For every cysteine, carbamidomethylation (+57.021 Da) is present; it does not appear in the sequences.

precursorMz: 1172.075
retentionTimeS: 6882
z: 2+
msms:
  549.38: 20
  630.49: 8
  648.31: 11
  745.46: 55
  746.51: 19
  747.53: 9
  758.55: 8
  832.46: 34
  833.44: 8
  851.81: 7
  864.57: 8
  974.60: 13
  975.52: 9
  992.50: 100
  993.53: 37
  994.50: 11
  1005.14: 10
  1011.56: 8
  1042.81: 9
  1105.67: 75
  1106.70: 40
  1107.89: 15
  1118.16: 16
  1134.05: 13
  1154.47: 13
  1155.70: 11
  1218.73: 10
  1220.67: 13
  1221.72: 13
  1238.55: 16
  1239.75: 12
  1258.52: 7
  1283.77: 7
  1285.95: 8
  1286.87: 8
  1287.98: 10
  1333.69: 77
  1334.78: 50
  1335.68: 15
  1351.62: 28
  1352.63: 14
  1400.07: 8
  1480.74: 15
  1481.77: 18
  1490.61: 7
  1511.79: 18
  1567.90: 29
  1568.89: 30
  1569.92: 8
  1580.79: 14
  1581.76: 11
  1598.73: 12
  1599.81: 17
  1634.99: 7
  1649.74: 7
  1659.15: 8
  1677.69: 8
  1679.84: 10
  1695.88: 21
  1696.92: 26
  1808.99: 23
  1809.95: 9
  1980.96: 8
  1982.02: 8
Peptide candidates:
1. SATFQIQSFDIICSPVWTSR (confident)
PTMs: only the fixed ones; Calculated mass: 2342.1365 Da; Backbone bonds with an ion: 12 of 19; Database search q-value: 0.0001
Annotated peaks:
  992.50 y(8)
  1333.69 y(11)
  1105.67 y(9)
  745.46 y(6)
  1334.78 y(11) iso1
  1106.70 y(9) iso1
  993.53 y(8) iso1
  832.46 y(7)
  1568.89 y(13) iso1
  1567.90 y(13)
  1351.62 b(12)
  1808.99 y(15)
  1695.88 y(14) or b(15)
  549.38 y(4)
  746.51 y(6) iso1
  1511.79 b(13)
  1238.55 b(11)
  1480.74 y(12)
  1352.63 b(12) iso1
  1580.79 b(14)-H2O
  974.60 y(8)-H2O
  1220.67 b(11)-H2O
  1221.72 b(11)-H2O iso1
  1239.75 b(11) iso1
  1598.73 b(14)
  648.31 y(5) or b(6)
  1218.73 y(10)
  1042.81 y(17)++
  1809.95 y(15) iso1
  630.49 y(5)-H2O or b(6)-H2O
  758.55 b(7)-H2O
  833.44 y(7) iso1
  1980.96 b(17)
  1982.02 b(17) iso1

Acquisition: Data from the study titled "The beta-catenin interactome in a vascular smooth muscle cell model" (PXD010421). Material from Rattus norvegicus was analysed. Sample details: strain: A10 (ATCC CRL-1476); material: aortic vascular smooth muscle cells; medium: high glucose DMEM with 10% fetal bovine serum; treatment: anti-beta-catenin antibody pull-down; extract: immunoprecipitate eluate. Protein digestion was performed with trypsin. Spectra from LTQ Orbitrap Elite, fragmentation method CID. The fragment scans are low resolution (about ±0.5 m/z).